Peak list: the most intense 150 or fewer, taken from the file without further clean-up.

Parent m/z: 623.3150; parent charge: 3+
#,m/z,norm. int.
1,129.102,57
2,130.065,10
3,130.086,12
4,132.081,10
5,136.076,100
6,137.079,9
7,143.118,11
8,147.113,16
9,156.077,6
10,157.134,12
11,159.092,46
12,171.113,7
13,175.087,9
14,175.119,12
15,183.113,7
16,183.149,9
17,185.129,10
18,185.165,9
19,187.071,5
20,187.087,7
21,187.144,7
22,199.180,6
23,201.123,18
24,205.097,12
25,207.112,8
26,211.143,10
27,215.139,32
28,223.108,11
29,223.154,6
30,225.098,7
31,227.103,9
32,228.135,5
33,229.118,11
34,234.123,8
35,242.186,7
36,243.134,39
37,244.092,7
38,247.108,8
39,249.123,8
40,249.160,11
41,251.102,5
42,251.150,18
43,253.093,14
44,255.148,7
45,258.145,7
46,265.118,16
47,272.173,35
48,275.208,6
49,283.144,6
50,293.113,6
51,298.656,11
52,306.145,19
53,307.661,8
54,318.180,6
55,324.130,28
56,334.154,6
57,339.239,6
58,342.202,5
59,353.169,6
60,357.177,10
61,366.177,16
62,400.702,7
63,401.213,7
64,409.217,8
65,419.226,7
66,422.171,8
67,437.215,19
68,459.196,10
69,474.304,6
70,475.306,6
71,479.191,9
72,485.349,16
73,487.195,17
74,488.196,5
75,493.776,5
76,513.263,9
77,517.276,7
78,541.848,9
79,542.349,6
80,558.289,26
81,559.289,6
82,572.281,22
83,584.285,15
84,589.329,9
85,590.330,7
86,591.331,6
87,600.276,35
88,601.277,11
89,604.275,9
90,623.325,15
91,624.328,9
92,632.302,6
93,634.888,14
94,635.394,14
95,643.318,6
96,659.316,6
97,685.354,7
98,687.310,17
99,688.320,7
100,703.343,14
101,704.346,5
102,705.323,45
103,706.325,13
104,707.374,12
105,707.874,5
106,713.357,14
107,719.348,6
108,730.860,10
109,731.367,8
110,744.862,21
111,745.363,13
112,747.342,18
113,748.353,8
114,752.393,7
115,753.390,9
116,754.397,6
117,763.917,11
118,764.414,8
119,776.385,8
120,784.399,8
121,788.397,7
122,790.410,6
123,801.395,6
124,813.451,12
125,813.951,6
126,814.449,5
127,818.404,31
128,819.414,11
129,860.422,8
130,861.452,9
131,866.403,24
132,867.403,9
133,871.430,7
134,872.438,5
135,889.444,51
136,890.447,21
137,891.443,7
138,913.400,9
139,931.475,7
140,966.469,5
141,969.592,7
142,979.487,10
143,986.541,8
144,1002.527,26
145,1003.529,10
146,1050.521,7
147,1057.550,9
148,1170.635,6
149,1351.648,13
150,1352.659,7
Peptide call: KLDSC(+57.02)TLALYADHLFT, probability 99%
Elemental formula: C84H130N20O26S
Matched intensity: 35%
Cleavages seen: 11 of 15
From protein: ADAM10 endopeptidase (NEMVEDRAFT_v1g175837, A7SZR7)
Location: 192-207
Taxon: Nematostella vectensis
Neutral mass: 1866.923 Da
Specificity: one end was not made by the enzyme
Stretches of unproven order: K1-L2, D3-C5, F15-T16
Fragment assignments: 136.076: imm(Y); 137.079: imm(Y) iso1; 242.186: b2; 249.123: y2-H2O; 324.130: int ADH; 353.169: b6^2+; 366.177: int DHL; 400.702: b7-H2O^2+; 419.226: int ALYA; 437.215: int ADHL; 487.195: int YADH; 488.196: int YADH iso1; 517.276: y4; 604.275: b5; 632.302: y5; 687.310: b6-H2O; 703.343: y6; 704.346: y6 iso1; 705.323: b6; 706.325: b6 iso1; 744.862: b13^2+; 745.363: b13^2+ iso1; 790.410: a7; 801.395: b14^2+; 818.404: b7; 819.414: b7 iso1; 861.452: a8; 866.403: y7; 867.403: y7 iso1; 871.430: b8-H2O; 872.438: b8-H2O iso1; 889.444: b8; 890.447: b8 iso1; 891.443: b8 iso2; 979.487: y8; 1002.527: b9; 1003.529: b9 iso1; 1050.521: y9; 1351.648: b12; 1352.659: b12 iso1

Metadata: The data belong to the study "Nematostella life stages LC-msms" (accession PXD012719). The sample under study is from Nematostella vectensis. Cleaved with trypsin. Instrument used: Q Exactive. Fragmentation used: HCD.